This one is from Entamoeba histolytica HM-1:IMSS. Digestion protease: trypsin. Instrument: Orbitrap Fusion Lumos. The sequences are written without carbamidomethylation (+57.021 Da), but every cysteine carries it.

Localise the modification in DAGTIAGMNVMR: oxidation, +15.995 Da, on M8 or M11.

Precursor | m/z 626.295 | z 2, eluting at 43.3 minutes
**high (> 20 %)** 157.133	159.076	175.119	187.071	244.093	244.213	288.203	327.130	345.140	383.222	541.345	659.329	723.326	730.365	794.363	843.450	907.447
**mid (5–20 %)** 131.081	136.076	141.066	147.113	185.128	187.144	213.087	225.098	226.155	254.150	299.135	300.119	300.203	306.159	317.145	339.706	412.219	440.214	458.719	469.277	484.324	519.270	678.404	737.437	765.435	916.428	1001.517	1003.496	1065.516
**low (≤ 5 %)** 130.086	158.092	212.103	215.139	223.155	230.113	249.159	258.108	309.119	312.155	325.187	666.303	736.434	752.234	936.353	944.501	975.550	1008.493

Site: M8. Peptide: DAGTIAGM[+15.9949]NVMR. Placement on M8 fits y2 at 306.159 and y4 at 519.270; placement on M11 does not.

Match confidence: 99%
What each peak is:
157.133,int. IA-CO
158.092,y1-NH3
159.076,a2
175.119,y1
185.128,int. IA
187.071,b2
187.144,int. TI-CO
212.103,int. AGT-H2O
215.139,int. TI
230.113,int. AGT
244.093,b3
306.159,y2
317.145,a4
327.130,b4-H2O
345.140,b4
440.214,b5-H2O
519.270,y4
659.329,y6-CH4SO
666.303,y5
723.326,y6
730.365,y7-CH4SO
794.363,y7
843.450,y8-CH4SO
907.447,y8
944.501,y9-CH4SO
1001.517,y10-CH4SO
1008.493,y9
1065.516,y10